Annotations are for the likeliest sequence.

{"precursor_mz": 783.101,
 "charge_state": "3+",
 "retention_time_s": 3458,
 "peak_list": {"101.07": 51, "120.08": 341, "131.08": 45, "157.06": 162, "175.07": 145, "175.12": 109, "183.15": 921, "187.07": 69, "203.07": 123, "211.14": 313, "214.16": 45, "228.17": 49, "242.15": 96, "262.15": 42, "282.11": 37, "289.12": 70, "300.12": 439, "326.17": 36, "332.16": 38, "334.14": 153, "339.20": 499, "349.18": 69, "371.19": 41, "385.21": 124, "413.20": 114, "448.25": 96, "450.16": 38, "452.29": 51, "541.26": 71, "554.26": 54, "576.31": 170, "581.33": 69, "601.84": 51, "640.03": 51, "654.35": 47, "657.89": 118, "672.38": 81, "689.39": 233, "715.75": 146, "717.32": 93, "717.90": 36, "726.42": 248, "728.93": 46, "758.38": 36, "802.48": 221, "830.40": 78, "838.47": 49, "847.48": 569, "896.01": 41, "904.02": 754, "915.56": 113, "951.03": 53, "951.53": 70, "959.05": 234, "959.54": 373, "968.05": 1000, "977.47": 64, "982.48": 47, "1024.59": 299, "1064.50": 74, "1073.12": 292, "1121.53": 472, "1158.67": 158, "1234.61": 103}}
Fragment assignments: 175.12 -> y1, 262.15 -> y2, 349.18 -> y3, 448.25 -> y4, 576.31 -> y5, 689.39 -> y6, 802.48 -> y7, 915.56 -> y8, 1158.67 -> y10, 657.89 -> y11++, 726.42 -> y12++, 847.48 -> y14++, 904.02 -> y15++, 968.05 -> y16++, 1024.59 -> y17++, 1073.12 -> y18++, 715.75 -> y18+++, 203.07 -> b2, 300.12 -> b3, 413.20 -> b4, 541.26 -> b5, 654.35 -> b6, 332.16 -> y3-NH3, 717.90 -> y12-NH3++, 838.47 -> y14-H2O++, 959.05 -> y16-H2O++, 959.54 -> y16-NH3++, 282.11 -> b3-H2O, 175.07 -> a2, 385.21 -> a4, 183.15 -> int. PI-CO, 211.14 -> int. PI, 214.16 -> int. IQ-CO, 242.15 -> int. IQ, 326.17 -> int. DPI, 339.20 -> int. PIQ, 371.19 -> int. QLE, 452.29 -> int. PIQL, 581.33 -> int. PIQLE, 101.07 -> immonium Q
Putative peptide: SDPIQLEIHRGWLLLQVSSR - near certain
Mods: none
Cleavages seen: 16 of 19

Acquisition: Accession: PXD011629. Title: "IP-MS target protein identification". The sample: material: SDS-PAGE gel band of immunoprecipitate; treatment: immunoprecipitation with monoclonal antibody; extract: antibody pull-down, in-gel digest. Digestion protease: trypsin. These are HCD spectra.